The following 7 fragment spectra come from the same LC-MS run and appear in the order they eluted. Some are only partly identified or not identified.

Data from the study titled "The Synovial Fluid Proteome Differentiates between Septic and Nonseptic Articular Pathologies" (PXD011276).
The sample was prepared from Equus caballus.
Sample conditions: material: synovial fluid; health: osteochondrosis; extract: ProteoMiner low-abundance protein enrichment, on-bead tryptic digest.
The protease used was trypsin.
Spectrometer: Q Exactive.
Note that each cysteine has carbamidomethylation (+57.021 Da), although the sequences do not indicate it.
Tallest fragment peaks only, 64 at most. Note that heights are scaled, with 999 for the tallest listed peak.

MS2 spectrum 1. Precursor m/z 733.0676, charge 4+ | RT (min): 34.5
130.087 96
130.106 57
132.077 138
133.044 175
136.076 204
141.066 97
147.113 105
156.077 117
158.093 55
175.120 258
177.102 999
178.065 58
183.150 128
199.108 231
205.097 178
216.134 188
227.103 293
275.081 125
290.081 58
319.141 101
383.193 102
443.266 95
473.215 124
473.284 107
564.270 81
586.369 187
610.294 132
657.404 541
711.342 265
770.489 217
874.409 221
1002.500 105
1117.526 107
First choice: GFNCESKPEPEETCFDKYTGNTYR (0.90)
Theoretical neutral mass: 2928.2331 Da
Ions assigned: 175.120 is y1, 610.294 is y5, 711.342 is y6, 874.409 is y7, 1002.500 is y8, 1117.526 is y9, 205.097 is b2, 319.141 is b3, 158.093 is y1-NH3, 177.102 is a2, 199.108 is internal PE-CO, 216.134 is internal SK, 227.103 is internal PE, 275.081 is internal NC, 290.081 is internal CE, 133.044 is imm C(cam), 136.076 is imm Y

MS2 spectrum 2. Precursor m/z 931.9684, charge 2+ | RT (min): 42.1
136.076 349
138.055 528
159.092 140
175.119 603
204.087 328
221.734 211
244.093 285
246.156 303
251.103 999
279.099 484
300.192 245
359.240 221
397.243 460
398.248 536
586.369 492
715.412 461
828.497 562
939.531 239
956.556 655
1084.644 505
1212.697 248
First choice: DYEDQQKQLEQVIAR (0.99)
Theoretical neutral mass: 1861.9170 Da
Ions assigned: 175.119 is y1, 246.156 is y2, 359.240 is y3, 586.369 is y5, 715.412 is y6, 828.497 is y7, 956.556 is y8, 1084.644 is y9, 1212.697 is y10, 279.099 is b2, 939.531 is y8-NH3, 251.103 is a2, 244.093 is internal DQ, 136.076 is imm Y

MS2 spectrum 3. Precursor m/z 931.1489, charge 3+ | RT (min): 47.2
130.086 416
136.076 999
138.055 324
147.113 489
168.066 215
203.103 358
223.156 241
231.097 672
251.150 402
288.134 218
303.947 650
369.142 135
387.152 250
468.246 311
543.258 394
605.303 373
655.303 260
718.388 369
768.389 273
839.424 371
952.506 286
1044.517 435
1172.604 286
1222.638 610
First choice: TESSIHLALYYDLIKNPDIHGTYK (0.90)
Theoretical neutral mass: 2790.4228 Da
Ions assigned: 147.113 is y1, 468.246 is y4, 605.303 is y5, 718.388 is y6, 1044.517 is y9, 1172.604 is y10, 231.097 is b2, 655.303 is b6, 768.389 is b7, 839.424 is b8, 952.506 is b9, 130.086 is y1-NH3, 387.152 is b4-H2O, 203.103 is a2, 223.156 is internal IH-CO, 251.150 is internal IH, 136.076 is imm Y

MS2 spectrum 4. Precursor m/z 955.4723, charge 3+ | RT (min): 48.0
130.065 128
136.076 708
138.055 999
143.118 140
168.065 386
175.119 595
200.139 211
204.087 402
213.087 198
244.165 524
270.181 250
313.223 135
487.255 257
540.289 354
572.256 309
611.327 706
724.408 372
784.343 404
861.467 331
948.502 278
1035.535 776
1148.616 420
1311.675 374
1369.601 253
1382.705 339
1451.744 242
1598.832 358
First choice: NWRDPDQTEGLGLAYLSSHIAHVER (0.99)
Theoretical neutral mass: 2863.4002 Da
Ions assigned: 175.119 is y1, 540.289 is y4, 611.327 is y5, 724.408 is y6, 861.467 is y7, 948.502 is y8, 1035.535 is y9, 1148.616 is y10, 1311.675 is y11, 1382.705 is y12, 572.256 is b4, 784.343 is b6, 1369.601 is b12, 213.087 is internal DP, 136.076 is imm Y

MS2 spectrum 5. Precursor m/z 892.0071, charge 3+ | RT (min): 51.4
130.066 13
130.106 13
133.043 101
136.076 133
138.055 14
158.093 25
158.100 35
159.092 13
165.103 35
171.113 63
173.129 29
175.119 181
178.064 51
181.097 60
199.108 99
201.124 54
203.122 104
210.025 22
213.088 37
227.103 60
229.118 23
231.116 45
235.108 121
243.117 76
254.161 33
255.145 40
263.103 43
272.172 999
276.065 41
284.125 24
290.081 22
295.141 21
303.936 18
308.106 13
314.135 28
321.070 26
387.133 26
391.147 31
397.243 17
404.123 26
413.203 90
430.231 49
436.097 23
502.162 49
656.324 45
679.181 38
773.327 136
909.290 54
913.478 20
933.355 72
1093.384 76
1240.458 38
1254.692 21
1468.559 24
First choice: MVCDCENPTVDLFCCPECDPR (0.90)
Theoretical neutral mass: 2673.0096 Da
Ions assigned: 175.119 is y1, 272.172 is y2, 773.327 is y6, 933.355 is y7, 1093.384 is y8, 1240.458 is y9, 1468.559 is y11, 231.116 is b2, 391.147 is b3, 909.290 is b7, 158.093 is y1-NH3, 254.161 is y2-H2O, 255.145 is y2-NH3, 203.122 is a2, 171.113 is internal PT-CO, 173.129 is internal TV-CO, 181.097 is internal PT-H2O, 199.108 is internal PT, 201.124 is internal TV, 213.088 is internal DP, 227.103 is internal PE, 229.118 is internal DL, 276.065 is internal CD, 290.081 is internal CE, 308.106 is internal FC, 321.070 is internal CC, 387.133 is internal CPE, 404.123 is internal CEN, 413.203 is internal PTVD, 436.097 is internal CDC, 502.162 is internal PECD, 133.043 is imm C(cam)

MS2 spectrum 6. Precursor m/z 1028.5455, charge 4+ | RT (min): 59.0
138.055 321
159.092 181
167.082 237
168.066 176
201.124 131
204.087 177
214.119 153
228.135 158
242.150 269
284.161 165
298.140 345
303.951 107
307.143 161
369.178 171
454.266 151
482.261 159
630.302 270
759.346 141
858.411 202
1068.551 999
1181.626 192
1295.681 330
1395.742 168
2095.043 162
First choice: VTGWGNLKETWTGHIGEVQPSVLQVVNLPIVEHSVCK (0.60)
Ions assigned: 307.143 is y2, 630.302 is y5, 759.346 is y6, 858.411 is y7, 1068.551 is y9, 1181.626 is y10, 1295.681 is y11, 201.124 is b2, 214.119 is internal VN, 228.135 is internal NL, 242.150 is internal LQ, 284.161 is internal PSV, 159.092 is imm W

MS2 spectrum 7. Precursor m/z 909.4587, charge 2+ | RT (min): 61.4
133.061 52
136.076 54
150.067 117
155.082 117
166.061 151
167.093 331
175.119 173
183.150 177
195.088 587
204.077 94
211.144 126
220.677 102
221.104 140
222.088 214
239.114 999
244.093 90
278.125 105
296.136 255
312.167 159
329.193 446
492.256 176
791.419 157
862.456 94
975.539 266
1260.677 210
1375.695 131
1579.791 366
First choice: THGFDGLDLAWLYPGR (0.90)
Theoretical neutral mass: 1816.8897 Da
Ions assigned: 175.119 is y1, 329.193 is y3, 492.256 is y4, 791.419 is y6, 862.456 is y7, 975.539 is y8, 1260.677 is y11, 1375.695 is y12, 1579.791 is y14, 239.114 is b2, 296.136 is b3, 312.167 is y3-NH3, 221.104 is b2-H2O, 278.125 is b3-H2O, 155.082 is internal PG, 167.093 is internal HG-CO, 195.088 is internal HG, 136.076 is imm Y